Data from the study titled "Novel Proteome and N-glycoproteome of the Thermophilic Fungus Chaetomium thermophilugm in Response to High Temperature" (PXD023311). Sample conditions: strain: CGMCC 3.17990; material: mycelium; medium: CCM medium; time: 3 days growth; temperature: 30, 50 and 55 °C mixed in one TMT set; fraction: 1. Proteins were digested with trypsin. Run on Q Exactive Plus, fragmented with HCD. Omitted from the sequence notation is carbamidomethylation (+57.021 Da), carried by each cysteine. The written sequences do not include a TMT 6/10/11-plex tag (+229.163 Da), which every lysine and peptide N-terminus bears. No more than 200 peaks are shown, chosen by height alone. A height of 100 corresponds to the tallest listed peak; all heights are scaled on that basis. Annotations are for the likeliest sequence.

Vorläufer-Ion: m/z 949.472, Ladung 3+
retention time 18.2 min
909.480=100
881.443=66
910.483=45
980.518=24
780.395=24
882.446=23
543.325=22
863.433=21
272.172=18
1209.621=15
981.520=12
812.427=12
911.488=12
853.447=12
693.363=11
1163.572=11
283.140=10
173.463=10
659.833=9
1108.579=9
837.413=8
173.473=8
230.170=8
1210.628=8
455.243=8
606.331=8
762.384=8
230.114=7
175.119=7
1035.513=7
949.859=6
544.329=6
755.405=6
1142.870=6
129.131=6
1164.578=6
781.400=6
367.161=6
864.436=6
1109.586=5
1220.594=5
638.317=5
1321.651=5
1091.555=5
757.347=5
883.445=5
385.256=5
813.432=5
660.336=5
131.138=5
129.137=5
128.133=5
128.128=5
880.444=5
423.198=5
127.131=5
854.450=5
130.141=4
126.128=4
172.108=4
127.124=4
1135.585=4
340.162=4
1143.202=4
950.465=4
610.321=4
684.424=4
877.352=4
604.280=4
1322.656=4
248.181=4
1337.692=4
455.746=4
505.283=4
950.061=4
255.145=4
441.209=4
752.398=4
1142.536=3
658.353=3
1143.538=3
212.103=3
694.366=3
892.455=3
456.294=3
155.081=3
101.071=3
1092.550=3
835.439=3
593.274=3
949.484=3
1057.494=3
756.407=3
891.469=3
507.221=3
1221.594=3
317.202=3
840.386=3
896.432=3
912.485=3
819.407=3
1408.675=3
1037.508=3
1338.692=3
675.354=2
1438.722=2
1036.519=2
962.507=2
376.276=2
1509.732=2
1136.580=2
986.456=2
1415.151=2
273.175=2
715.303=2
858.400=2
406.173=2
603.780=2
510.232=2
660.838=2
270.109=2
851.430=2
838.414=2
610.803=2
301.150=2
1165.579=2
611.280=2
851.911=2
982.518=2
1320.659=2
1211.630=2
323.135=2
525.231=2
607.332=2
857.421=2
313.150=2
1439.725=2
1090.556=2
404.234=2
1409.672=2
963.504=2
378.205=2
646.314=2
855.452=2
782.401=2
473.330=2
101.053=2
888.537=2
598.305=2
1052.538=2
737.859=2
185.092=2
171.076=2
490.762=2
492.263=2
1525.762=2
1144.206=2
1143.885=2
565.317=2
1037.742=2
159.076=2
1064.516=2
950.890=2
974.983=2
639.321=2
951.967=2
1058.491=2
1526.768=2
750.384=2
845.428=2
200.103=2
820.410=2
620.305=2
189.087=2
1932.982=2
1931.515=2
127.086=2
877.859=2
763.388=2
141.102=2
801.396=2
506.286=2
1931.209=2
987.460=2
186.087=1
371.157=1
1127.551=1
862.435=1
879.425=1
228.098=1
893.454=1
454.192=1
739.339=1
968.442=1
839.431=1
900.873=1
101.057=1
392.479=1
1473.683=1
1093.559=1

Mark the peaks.
| m/z | ion |
|---|---|
| 101.071 | immonium Q |
| 126.128 | tag reporter |
| 127.086 | internal PG-CO |
| 127.124 | tag reporter |
| 127.131 | tag reporter |
| 128.128 | tag reporter |
| 128.133 | tag reporter |
| 129.131 | tag reporter |
| 129.137 | tag reporter |
| 130.141 | tag reporter |
| 131.138 | tag reporter |
| 155.081 | internal PG |
| 159.076 | internal GT |
| 171.076 | internal ST-H2O |
| 172.108 | internal QA-CO |
| 175.119 | y1 |
| 186.087 | internal GQ |
| 189.087 | internal ST |
| 200.103 | internal QA |
| 212.103 | internal TQ-H2O |
| 230.114 | internal TQ |
| 230.170 | tag ion |
| 255.145 | y2-NH3 |
| 270.109 | internal GPD |
| 272.172 | y2 |
| 273.175 | y2 isotope |
| 283.140 | internal PGQ |
| 301.150 | internal TQA |
| 317.202 | b1 |
| 340.162 | internal PGQG |
| 367.161 | internal PGPD |
| 371.157 | internal PDSA |
| 378.205 | y7++ |
| 385.256 | y3 |
| 404.234 | b2 |
| 441.209 | internal PGQGT |
| 454.192 | internal PGPDS |
| 455.243 | y9++ |
| 455.746 | y9++ isotope |
| 456.294 | y4 |
| 490.762 | y10++ |
| 505.283 | b3 |
| 506.286 | b3 isotope |
| 525.231 | internal PGPDSA |
| 543.325 | y5 |
| 544.329 | y5 isotope |
| 606.331 | b4 |
| 607.332 | b4 isotope |
| 658.353 | y6 |
| 675.354 | b5-H2O |
| 693.363 | b5 |
| 694.366 | b5 isotope |
| 752.398 | a6 |
| 755.405 | y7 |
| 756.407 | y7 isotope |
| 762.384 | b6-H2O |
| 763.388 | b6-H2O isotope |
| 780.395 | b6 |
| 781.400 | b6 isotope |
| 782.401 | b6 2nd isotope |
| 812.427 | y8 |
| 813.432 | y8 isotope |
| 853.447 | a7 |
| 854.450 | a7 isotope |
| 855.452 | a7 2nd isotope |
| 863.433 | b7-H2O |
| 864.436 | b7-H2O isotope |
| 881.443 | b7 |
| 882.446 | b7 isotope |
| 883.445 | b7 2nd isotope |
| 891.469 | y9-H2O |
| 892.455 | y9-NH3 |
| 893.454 | y9-NH3 isotope |
| 909.480 | y9 |
| 910.483 | y9 isotope |
| 911.488 | y9 2nd isotope |
| 912.485 | y9 3rd isotope |
| 962.507 | y10-H2O |
| 963.504 | y10-H2O isotope |
| 980.518 | y10 |
| 981.520 | y10 isotope |
| 982.518 | y10 2nd isotope |
| 1035.513 | b9 |
| 1036.519 | b9 isotope |
| 1090.556 | y11-H2O |
| 1091.555 | y11-NH3 |
| 1092.550 | y11-NH3 isotope |
| 1093.559 | y11-NH3 2nd isotope |
| 1108.579 | y11 |
| 1109.586 | y11 isotope |
| 1135.585 | a10 |
| 1136.580 | a10 isotope |
| 1163.572 | b10 |
| 1164.578 | b10 isotope |
| 1165.579 | b10 2nd isotope |
| 1209.621 | y12 |
| 1210.628 | y12 isotope |
| 1211.630 | y12 2nd isotope |
| 1220.594 | b11 |
| 1221.594 | b11 isotope |
| 1320.659 | y13-NH3 |
| 1321.651 | b12 |
| 1322.656 | b12 isotope |
| 1337.692 | y13 |
| 1338.692 | y13 isotope |
| 1408.675 | b13 |
| 1409.672 | b13 isotope |
| 1438.722 | y14 |
| 1439.725 | y14 isotope |
| 1509.732 | b14 |
| 1525.762 | y15 |
| 1526.768 | y15 isotope |

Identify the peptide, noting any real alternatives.
SSTTSSTPGQGTSTQTQAPGPDSALPR, almost certain